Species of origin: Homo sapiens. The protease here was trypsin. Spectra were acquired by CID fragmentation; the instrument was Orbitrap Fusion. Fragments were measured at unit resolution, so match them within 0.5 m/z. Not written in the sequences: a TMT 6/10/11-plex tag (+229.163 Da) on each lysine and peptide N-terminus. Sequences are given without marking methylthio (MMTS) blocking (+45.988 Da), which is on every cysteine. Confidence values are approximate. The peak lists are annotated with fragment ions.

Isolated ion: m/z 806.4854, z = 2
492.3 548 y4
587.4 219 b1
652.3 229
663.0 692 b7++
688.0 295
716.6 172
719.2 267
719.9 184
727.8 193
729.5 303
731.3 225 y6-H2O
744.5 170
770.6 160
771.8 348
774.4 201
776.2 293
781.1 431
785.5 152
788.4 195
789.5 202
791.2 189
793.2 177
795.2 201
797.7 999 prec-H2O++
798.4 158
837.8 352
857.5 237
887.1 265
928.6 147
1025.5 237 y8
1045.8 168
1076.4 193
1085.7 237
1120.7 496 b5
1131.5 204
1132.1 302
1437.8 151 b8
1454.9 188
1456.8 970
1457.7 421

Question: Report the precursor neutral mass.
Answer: Neutral mass: 1610.956 Da; formula: (m/z − 1.00728) × 2.

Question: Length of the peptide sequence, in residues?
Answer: Number of residues: 9.

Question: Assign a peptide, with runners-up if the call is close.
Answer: {"KLYQEFGIR": "highly likely, 90%"}